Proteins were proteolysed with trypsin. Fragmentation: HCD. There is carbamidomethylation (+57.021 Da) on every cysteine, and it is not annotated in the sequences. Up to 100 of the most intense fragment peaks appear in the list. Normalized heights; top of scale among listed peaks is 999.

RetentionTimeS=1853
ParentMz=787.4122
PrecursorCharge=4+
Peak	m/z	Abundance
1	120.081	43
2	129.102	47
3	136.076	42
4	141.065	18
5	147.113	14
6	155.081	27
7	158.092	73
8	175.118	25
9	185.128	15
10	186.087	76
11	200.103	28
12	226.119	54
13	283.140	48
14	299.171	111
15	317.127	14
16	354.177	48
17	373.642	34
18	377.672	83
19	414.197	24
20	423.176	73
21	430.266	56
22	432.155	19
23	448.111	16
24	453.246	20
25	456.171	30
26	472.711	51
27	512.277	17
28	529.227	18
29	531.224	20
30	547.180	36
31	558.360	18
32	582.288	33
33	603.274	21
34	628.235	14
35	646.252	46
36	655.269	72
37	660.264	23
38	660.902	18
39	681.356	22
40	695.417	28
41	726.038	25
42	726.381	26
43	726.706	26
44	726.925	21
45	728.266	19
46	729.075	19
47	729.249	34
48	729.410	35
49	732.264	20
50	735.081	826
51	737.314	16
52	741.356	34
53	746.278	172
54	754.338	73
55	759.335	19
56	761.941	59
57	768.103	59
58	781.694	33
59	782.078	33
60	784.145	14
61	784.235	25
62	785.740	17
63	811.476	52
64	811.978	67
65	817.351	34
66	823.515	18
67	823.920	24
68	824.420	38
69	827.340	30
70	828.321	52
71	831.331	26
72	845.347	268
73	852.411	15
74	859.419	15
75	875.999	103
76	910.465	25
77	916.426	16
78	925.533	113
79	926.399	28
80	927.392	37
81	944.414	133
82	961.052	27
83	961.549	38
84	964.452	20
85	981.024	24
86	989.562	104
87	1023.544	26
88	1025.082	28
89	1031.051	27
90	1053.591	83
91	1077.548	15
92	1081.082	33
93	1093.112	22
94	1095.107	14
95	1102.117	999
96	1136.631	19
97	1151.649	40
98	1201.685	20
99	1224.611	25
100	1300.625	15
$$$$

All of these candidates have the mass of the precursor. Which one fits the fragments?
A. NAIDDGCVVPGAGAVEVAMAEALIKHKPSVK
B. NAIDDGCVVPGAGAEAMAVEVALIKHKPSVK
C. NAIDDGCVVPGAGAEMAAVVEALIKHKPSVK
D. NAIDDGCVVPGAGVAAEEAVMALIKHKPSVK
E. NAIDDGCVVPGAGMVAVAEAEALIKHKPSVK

A

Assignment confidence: 0.99
Peak assignments: [(1102.12, "y22++"), (735.08, "y22+++"), (845.35, "b8"), (746.28, "b7"), (944.41, "b9"), (925.53, "y17++"), (299.17, "b3"), (989.56, "y19++"), (876.00, "y16++"), (1053.59, "y21++"), (186.09, "b2"), (158.09, "a2"), (811.98, "y15++ 13C"), (761.94, "y14++"), (768.10, "y23+++"), (430.27, "y4"), (226.12, "int(PGA)"), (828.32, "b8-NH3"), (811.48, "y15++"), (283.14, "int(PGAG)"), (354.18, "int(PGAGA)"), (129.10, "y1-H2O"), (1151.65, "y23++"), (961.55, "y18++ 13C"), (927.39, "b9-NH3"), (817.35, "a8"), (729.25, "b7-NH3"), (827.34, "b8-H2O"), (200.10, "int(AGA)"), (1025.08, "y20++"), (926.40, "b9-H2O"), (695.42, "y6"), (155.08, "int(PG)"), (961.05, "y18++"), (414.20, "b4"), (1093.11, "y22-H2O++"), (453.25, "int(PGAGAV)"), (432.16, "int(DGCV)"), (728.27, "b7-H2O"), (558.36, "y5"), (823.52, "y7"), (660.90, "y12++"), (529.23, "b5"), (448.11, "int(DDGC)"), (185.13, "int(AI)"), (317.13, "int(GCV)"), (147.11, "y1")]